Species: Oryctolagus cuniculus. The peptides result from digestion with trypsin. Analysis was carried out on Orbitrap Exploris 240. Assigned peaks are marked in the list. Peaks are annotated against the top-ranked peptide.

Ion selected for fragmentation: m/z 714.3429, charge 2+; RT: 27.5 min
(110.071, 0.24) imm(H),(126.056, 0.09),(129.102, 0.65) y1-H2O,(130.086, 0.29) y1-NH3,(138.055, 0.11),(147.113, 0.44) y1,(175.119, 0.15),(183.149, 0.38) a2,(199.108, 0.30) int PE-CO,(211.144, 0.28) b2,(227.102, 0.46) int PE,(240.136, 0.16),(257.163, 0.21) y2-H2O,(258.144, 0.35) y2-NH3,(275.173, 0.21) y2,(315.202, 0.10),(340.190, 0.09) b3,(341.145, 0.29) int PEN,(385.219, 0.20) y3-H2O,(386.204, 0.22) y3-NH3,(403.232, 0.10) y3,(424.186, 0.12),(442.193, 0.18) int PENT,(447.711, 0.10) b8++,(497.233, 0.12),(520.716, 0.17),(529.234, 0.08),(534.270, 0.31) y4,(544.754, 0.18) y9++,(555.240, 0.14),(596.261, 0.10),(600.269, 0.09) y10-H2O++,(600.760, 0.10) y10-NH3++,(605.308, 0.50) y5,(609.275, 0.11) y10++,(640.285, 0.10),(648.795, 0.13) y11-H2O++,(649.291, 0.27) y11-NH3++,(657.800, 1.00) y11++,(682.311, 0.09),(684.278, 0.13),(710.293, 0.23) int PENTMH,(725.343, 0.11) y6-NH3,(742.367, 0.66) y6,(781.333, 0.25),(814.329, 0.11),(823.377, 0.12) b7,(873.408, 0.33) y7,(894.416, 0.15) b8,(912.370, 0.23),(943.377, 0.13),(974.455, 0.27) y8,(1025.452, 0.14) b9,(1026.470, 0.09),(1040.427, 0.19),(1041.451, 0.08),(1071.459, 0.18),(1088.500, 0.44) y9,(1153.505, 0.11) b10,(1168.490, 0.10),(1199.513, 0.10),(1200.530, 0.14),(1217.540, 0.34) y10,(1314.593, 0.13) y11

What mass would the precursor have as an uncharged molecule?
In daltons, 1426.671, from (m/z − 1.00728) × 2.

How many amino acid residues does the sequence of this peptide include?
Residue count: 12.

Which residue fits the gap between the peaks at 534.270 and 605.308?
Gap: 71.038 | Match: alanine (A) | Residue mass: 71.037

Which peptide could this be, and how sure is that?
LPENTMHAMQQK
Match probability: 99%

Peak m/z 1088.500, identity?
The ion y9 accounts for m/z 1088.500: the last 9 residues (NTMHAMQQK), charge 1+.

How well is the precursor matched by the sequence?
From the calculated m/z, 714.3421, an error of +1.1 ppm follows.

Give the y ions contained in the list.
y1, y2, y3, y4, y5, y6, y7, y8, y9, y10 and y11.